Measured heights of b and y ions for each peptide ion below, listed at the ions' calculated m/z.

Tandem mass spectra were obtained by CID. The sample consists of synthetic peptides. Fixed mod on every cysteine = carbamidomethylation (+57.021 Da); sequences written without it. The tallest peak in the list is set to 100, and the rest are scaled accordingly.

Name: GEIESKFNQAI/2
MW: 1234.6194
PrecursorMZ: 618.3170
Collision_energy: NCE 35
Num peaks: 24
187.071 3 b2
203.139 8 y2
300.155 11 b3
322.666 3 b6(2+)
331.198 2 y3
360.706 1 y6(2+)
429.198 10 b4
445.241 7 y4
453.222 3 b8(2+)
516.230 16 b5
517.251 14 b9(2+)
525.285 30 y9(2+)
552.770 100 b10(2+)
589.806 9 y10(2+)
592.309 11 y5
644.325 12 b6
720.404 8 y6
791.393 12 b7
807.436 22 y7
905.436 9 b8
936.479 24 y8
1033.495 25 b9
1049.563 3 y9
1104.532 8 b10

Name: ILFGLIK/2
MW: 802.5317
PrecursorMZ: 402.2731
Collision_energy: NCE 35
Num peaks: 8
227.175 34 b2
345.731 4 y6(2+)
374.244 2 b3
430.302 4 y4
431.265 1 b4
577.371 100 y5
657.433 1 b6
690.455 10 y6

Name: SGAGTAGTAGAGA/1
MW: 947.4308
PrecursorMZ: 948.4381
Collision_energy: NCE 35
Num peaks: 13
445.204 4 b6
447.220 4 y6
502.226 4 b7
504.241 30 y7
575.278 22 y8
603.273 15 b8
674.310 37 b9
676.326 7 y9
731.332 15 b10
733.348 26 y10
802.369 100 b11
804.385 15 y11
859.390 37 b12

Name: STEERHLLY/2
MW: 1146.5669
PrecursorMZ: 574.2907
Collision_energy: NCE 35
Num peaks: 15
182.081 2 y1
295.165 8 y2
370.670 6 b6(2+)
427.212 49 b7(2+)
480.251 4 y7(2+)
483.754 100 b8(2+)
530.775 2 y8(2+)
545.308 2 y4
603.273 3 b5
701.409 4 y5
740.332 15 b6
830.452 4 y6
853.416 22 b7
959.495 3 y7
966.500 2 b8

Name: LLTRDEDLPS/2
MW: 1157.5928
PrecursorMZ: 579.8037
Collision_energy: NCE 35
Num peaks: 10
203.103 26 y2
227.175 1 b2
316.187 3 y3
478.756 2 b8(2+)
527.282 19 b9(2+)
728.394 1 b6
831.384 2 y7
843.421 6 b7
932.432 5 y8
956.505 100 b8

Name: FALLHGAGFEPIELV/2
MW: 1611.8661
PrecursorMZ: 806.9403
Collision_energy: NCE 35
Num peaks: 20
360.213 3 y3
570.350 36 y5
582.340 6 b5
627.338 9 b12(2+)
639.361 2 b6
691.859 95 b13(2+)
697.888 3 y13(2+)
699.392 11 y6
710.398 9 b7
748.401 100 b14(2+)
767.420 3 b8
903.482 4 y8
914.488 26 b9
1031.541 2 y10
1043.531 69 b10
1140.584 1 b11
1168.600 2 y11
1253.668 21 b12
1281.684 1 y12
1382.710 18 b13

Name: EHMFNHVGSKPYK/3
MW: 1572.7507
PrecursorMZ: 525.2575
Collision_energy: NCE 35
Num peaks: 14
267.109 14 b2
389.727 50 y7(2+)
398.663 27 b6(2+)
448.198 36 b7(2+)
458.256 5 y8(2+)
476.708 23 b8(2+)
515.277 59 y9(2+)
588.812 36 y10(2+)
654.332 100 y11(2+)
679.377 73 y6
714.330 27 b12(2+)
722.861 9 y12(2+)
778.446 18 y7
796.320 5 b6

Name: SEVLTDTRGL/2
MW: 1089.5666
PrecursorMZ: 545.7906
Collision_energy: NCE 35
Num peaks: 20
189.123 21 y2
217.082 40 b2
316.150 65 b3
345.224 6 y3
388.219 2 y7(2+)
429.234 57 b4
437.753 21 y8(2+)
446.272 20 y4
451.733 8 b8(2+)
480.243 82 b9(2+)
502.275 8 y9(2+)
530.282 26 b5
561.299 45 y5
645.309 9 b6
662.347 100 y6
746.357 3 b7
775.431 71 y7
874.499 35 y8
902.458 26 b8
959.479 7 b9

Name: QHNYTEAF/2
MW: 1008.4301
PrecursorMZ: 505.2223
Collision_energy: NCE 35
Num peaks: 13
166.086 47 y1
237.123 28 y2
266.125 1 b2
366.166 6 y3
380.168 1 b3
387.164 8 b6(2+)
422.683 64 b7(2+)
467.214 6 y4
543.231 6 b4
644.279 8 b5
744.320 3 y6
773.321 44 b6
844.358 100 b7

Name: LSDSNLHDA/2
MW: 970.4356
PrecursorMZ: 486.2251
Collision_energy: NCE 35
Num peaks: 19
201.123 36 b2
205.082 4 y2
316.150 13 b3
328.654 3 y6(2+)
342.141 16 y3
384.188 2 b7(2+)
386.167 31 y7(2+)
403.182 8 b4
429.683 12 y8(2+)
441.701 41 b8(2+)
455.225 30 y4
517.225 11 b5
569.268 12 y5
630.309 8 b6
656.300 20 y6
767.368 10 b7
771.327 100 y7
858.359 31 y8
882.395 3 b8